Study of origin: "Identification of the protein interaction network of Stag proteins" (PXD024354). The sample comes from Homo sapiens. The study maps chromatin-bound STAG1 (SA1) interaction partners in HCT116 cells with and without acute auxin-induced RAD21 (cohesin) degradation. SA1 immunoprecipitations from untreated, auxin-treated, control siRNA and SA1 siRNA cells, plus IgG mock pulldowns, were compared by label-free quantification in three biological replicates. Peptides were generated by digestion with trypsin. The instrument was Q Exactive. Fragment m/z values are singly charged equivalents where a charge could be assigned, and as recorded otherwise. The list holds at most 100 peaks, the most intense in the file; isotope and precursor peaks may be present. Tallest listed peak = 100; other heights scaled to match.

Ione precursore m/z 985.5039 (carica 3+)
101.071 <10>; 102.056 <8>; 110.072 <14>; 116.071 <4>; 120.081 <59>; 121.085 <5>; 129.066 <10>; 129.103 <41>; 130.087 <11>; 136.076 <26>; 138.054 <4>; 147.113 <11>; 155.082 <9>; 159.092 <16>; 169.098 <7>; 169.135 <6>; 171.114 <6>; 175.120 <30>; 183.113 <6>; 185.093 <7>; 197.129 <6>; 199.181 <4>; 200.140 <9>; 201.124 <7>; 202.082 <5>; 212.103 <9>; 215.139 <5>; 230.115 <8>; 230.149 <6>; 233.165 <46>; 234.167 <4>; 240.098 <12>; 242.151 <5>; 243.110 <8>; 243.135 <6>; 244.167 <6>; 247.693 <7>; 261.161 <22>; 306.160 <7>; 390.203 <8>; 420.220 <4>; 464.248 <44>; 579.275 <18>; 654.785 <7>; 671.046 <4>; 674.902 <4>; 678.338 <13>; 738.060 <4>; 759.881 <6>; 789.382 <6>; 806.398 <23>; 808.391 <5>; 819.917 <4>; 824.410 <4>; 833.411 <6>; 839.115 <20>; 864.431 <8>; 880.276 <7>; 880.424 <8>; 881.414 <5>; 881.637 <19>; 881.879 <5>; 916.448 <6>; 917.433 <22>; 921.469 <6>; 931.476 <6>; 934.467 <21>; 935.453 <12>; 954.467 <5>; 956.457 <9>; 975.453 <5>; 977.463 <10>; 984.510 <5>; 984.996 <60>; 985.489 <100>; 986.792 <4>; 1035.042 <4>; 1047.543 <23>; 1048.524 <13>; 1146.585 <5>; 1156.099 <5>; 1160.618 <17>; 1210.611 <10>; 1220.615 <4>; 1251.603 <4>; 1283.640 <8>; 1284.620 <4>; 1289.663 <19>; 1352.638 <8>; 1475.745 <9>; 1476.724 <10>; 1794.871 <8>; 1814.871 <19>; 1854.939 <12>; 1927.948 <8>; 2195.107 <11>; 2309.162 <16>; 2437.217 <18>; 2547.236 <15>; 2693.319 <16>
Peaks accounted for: nothing assigned
Potential peptides: no confident match